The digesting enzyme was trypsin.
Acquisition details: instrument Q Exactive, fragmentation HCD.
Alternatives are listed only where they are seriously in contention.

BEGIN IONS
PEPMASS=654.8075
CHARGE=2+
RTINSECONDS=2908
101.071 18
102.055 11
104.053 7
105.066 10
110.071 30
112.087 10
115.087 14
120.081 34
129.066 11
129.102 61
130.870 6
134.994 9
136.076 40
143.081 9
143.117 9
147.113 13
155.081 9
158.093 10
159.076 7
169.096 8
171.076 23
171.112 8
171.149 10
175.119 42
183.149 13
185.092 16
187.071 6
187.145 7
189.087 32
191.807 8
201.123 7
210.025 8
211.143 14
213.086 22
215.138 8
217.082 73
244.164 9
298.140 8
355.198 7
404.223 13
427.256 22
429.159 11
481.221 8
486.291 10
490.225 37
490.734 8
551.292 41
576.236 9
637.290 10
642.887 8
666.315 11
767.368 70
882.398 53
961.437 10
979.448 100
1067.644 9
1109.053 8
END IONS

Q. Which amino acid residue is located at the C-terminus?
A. Arginine, i.e. R.

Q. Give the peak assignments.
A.
ion	m/z
y_1	175.119
y_3	404.223
y_4	551.292
y_5	666.315
y_6	767.368
y_7	882.398
y_8	979.448
y_8++	490.225
b_2	217.082
y_1-NH3	158.093
y_8-H2O	961.437
y_8-H2O++	481.221
a_2	189.087
internal LP-CO	183.149
internal PD-CO	185.092
internal LP	211.143
internal PD	213.086
internal PDTD	429.159
Imm-Q	101.071
Imm-R-NH3	112.087
Imm-F	120.081

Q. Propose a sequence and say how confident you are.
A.
  TDLPDTDFTQR [99%]

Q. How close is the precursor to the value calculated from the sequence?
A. Theoretical m/z 654.8070; mass error +0.8 ppm.

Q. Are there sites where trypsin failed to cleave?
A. Missed sites: 0.

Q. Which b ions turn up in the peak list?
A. b2.